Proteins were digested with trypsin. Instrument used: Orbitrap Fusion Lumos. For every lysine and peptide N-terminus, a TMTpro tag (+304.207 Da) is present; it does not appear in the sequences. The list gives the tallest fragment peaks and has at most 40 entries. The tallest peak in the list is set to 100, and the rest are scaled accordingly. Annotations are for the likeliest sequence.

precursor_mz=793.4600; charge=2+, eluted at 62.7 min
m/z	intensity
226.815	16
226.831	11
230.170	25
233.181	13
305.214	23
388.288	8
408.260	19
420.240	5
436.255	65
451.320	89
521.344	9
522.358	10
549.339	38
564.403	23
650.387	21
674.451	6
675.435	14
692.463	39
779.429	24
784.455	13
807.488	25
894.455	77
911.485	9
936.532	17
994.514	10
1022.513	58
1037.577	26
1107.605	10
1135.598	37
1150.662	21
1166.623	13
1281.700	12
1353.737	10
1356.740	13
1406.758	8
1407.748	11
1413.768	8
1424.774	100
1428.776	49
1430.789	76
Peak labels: {"y1": 451.320, "y2": 564.403, "y3": 692.463, "y4": 807.488, "y5": 936.532, "y6": 1037.577, "y7": 1150.662, "b1": 436.255, "b2": 549.339, "b3": 650.387, "b4": 779.429, "b5": 894.455, "b6": 1022.513, "b7": 1135.598, "y3-H2O": 674.451, "y3-NH3": 675.435, "a1": 408.260, "a2": 521.344, "a6": 994.514, "a7": 1107.605, "prec-H2O 2+": 784.455, "tag ion": 305.214}
Interpretation: MLTEDQIK
Match confidence: 0.99
Chemical formula: C57[13C]14H122N12[15N]4O21S
Matched intensity: 62%
Bonds covered: 7 of 7
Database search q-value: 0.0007
Order not fixed by the main ion series: none